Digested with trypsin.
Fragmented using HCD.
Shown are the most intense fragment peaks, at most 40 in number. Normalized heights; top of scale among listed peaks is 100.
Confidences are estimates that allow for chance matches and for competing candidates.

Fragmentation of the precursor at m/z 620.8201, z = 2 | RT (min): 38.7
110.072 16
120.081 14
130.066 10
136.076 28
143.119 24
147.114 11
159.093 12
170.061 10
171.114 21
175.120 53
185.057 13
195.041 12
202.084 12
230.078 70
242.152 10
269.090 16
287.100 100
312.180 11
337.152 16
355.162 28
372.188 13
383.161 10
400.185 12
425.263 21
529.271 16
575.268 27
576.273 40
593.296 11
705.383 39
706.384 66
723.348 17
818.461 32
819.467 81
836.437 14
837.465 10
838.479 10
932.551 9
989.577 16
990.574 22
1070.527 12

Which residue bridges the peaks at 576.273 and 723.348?
The match is phenylalanine (F): gap 147.075, residue mass 147.068.

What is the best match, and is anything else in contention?
- AVAYLFSNAER (99%)

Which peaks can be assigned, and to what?
y1 175.120 | y5 576.273 | imm(Y) 136.076 | a2 143.119 | b2 171.114 | y6 723.348 | imm(F) 120.081 | y7 836.437 | y9 1070.527 | b3 242.152

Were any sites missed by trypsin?
None were missed.